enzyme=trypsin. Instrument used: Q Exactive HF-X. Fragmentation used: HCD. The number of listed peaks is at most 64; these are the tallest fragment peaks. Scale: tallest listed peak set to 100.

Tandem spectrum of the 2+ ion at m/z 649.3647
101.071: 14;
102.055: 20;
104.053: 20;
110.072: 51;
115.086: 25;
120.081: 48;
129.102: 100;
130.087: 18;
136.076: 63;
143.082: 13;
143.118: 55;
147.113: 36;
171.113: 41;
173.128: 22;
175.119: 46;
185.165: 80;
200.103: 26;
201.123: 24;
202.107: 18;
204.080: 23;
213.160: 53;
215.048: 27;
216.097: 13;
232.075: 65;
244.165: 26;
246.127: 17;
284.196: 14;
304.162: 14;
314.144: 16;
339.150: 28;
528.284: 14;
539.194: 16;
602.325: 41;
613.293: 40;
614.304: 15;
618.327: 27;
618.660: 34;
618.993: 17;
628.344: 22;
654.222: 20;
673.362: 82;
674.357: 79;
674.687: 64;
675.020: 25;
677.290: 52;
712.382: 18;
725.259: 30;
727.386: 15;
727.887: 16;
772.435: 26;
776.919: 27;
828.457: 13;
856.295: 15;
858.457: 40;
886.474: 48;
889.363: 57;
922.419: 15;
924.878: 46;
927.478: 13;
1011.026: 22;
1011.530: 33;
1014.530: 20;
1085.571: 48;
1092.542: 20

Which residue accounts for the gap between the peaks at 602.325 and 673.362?
The peaks are 71.037 apart, matching alanine (A) with residue mass 71.037.

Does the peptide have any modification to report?
No modifications to list.

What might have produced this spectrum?
1. LVAQNVAGQLER: 0.99

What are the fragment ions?
673.362 (y6+) | 185.165 (a2+) | 213.160 (b2+) | 886.474 (y8+) | 1085.571 (y10+) | 175.119 (y1+) | 602.325 (y5+) | 772.435 (y7+) | 102.055 (imm(E)) | 1014.530 (y9+) | 314.144 (int AQN) | 284.196 (b3+) | 304.162 (y2+) | 101.071 (imm(Q))

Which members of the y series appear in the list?
y1, y2, y5, y6, y7, y8, y9 and y10.